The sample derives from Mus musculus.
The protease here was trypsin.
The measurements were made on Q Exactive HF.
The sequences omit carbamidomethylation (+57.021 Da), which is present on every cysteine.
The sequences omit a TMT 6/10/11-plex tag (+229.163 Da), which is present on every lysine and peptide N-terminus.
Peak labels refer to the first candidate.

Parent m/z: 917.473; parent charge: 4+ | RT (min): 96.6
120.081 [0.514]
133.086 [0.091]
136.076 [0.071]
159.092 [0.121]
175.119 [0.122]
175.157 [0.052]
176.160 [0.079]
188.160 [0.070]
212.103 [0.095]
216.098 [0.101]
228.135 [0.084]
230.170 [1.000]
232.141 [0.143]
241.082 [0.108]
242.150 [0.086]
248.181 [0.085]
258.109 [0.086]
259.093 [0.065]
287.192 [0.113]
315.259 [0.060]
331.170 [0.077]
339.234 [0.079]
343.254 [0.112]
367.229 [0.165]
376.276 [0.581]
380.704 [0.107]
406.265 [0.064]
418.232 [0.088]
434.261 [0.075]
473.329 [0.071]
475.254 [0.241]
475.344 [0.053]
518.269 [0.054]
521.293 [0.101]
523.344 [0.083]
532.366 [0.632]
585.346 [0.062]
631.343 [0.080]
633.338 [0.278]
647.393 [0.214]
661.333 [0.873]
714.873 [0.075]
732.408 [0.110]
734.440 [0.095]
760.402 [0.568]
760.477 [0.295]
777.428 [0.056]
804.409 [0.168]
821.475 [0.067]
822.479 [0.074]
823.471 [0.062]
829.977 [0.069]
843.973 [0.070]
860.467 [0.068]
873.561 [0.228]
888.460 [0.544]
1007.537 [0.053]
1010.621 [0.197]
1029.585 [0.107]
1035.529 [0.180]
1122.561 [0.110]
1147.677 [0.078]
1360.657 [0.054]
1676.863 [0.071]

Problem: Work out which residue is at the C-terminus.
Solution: K (lysine).

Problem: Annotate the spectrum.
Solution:
- Imm-F, 120.08
- Imm-W, 159.09
- int(SQ), 216.10
- int(VQ), 228.14
- cleaved tag, 230.17
- int(EE-H2O), 241.08
- int(LQ), 242.15
- int(QE), 258.11
- int(EE), 259.09
- b1, 287.19
- y1, 376.28
- b2, 418.23
- b3, 475.25
- y2, 475.34
- y3, 532.37
- a4, 633.34
- y4, 647.39
- b4, 661.33
- a5, 732.41
- b5, 760.40
- y5, 760.48
- y12++, 823.47
- a6, 860.47
- y6, 873.56
- b6, 888.46
- a7, 1007.54
- y7, 1010.62
- b7, 1035.53
- b8, 1122.56
- y8, 1147.68

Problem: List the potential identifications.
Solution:
#1 GMGWVQFSSQEELQNALQQEHHIIDGVK, probability 99%

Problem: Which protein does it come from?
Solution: SRA stem-loop-interacting RNA-binding protein, mitochondrial (Slirp, Q9D8T7), residues 61 to 88.

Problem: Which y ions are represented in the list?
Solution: y1, y2, y3, y4, y5, y6, y7, y8 and y12.

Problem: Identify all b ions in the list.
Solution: b1, b2, b3, b4, b5, b6, b7 and b8.